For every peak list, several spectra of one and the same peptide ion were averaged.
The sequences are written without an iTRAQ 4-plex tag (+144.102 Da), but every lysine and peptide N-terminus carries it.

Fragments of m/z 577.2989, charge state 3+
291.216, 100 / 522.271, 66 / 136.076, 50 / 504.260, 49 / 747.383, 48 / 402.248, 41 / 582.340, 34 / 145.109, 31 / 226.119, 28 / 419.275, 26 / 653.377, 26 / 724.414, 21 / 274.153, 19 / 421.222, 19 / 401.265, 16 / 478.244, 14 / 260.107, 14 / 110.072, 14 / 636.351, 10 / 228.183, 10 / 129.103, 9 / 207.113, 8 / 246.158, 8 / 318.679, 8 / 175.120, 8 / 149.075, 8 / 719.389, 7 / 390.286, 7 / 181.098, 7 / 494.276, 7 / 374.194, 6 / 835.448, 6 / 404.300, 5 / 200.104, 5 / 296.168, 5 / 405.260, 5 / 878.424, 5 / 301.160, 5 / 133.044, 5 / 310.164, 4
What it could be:
1. EFTPQMQAAYQK: confident, 99%
Modifications: only the fixed ones; Formula: C72[13C]6H120N18[15N]2O22S; Theoretical neutral mass: 1728.8749 Da; Share of listed intensity explained: 84%; Stretches of unproven order: P4-Q5
Peak assignments: 136.076: immonium Y, 145.109: intact tag, 200.104: internal QA, 226.119: internal PQ, 246.158: a1, 260.107: internal QM, 274.153: b1, 291.216: y1, 318.679: y4-NH3^2+, 401.265: y2-H2O, 402.248: y2-NH3, 419.275: y2, 421.222: b2, 494.276: a3, 504.260: b3-H2O, 522.271: b3, 582.340: y3, 636.351: y4-NH3, 653.377: y4, 719.389: a5, 724.414: y5, 747.383: b5, 835.448: y6-NH3, 878.424: b6

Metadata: Taxon: Plasmodium falciparum. The experiment used HCD for fragmentation.